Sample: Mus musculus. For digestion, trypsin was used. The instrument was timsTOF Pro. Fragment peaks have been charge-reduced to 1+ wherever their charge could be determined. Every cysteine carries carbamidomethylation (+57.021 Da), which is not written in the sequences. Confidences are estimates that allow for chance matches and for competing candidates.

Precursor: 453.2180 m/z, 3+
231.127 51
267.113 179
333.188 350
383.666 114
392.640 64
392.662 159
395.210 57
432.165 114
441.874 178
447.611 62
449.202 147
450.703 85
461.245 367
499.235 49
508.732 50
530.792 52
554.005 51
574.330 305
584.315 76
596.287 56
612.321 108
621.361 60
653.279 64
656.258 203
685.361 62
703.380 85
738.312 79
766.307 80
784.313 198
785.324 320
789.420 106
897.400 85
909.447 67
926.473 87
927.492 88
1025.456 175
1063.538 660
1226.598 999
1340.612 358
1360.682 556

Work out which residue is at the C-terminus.
Arginine, R.

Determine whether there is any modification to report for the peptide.
No, there is none to report.

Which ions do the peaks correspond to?
y4^2 231.13
a2 267.11
y3 333.19
b6^2 392.66
y7^2 395.21
b3 432.17
b7^2 449.20
y4 461.25
y5 574.33
b5 656.26
y6-NH3 685.36
b6-H2O 766.31
b6 784.31
y7 789.42
b7 897.40
y8-NH3 909.45
y8 926.47
b8 1025.46
y9 1063.54
y10 1226.60

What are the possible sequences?
  MYHHSQLQGTR, 0.99

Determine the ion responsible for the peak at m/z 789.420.
The identity of the m/z 789.420 peak is y7: the last 7 residues (SQLQGTR), charge 1+.